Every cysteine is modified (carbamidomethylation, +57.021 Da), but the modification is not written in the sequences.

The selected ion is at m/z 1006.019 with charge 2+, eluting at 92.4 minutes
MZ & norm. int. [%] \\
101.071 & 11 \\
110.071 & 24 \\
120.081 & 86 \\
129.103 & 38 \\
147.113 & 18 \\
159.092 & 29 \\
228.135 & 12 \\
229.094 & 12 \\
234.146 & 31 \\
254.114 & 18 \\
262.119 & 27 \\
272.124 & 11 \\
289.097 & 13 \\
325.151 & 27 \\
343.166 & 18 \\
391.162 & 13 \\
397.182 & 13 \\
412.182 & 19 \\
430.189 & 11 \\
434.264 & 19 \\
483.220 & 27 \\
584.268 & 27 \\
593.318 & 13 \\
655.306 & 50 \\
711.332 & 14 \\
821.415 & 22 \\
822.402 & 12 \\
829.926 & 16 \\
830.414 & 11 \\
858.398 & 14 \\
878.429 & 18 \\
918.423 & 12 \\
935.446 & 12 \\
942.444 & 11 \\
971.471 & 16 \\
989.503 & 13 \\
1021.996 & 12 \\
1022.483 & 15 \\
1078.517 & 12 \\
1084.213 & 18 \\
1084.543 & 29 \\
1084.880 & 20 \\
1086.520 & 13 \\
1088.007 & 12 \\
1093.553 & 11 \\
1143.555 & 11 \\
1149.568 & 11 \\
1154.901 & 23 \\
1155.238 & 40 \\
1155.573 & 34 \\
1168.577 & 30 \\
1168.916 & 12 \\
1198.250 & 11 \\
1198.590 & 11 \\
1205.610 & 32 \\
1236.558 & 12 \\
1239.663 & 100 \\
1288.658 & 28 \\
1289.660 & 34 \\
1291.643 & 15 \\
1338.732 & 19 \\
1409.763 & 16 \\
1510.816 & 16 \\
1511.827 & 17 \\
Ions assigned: y1 +K at 147.11, y10 at 1239.66, y11 +V at 1338.73, y12 +A at 1409.76, y13 +T at 1510.82, b3 +(ac)-AAS at 272.12, b4 +A at 343.17, b5 +S at 430.19, y1-H2O at 129.10, b3-H2O at 254.11, b4-H2O at 325.15, b5-H2O at 412.18, b6-H2O at 483.22, b7-H2O at 584.27, b8-H2O at 655.31, imm. F at 120.08, y13 13C at 1511.83
Candidates, best first:
1. (ac)-AASASATAVPYLDKTDFLK, probability 90%
PTMs: acetylation on the N-terminus
Formula: C91H143N21O30
Theoretical neutral mass: 2010.0310 Da
Matched intensity: 38%
Backbone bonds with an ion: 8 of 18
Residues whose order the peaks leave open: A1-S3, P10-L18

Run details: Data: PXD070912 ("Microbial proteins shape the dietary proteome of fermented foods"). Conditions of this sample: material: tempeh; extract: SDS lysate, S-Trap tryptic peptides. The protease here was trypsin. Instrument: Orbitrap Exploris 480, HCD.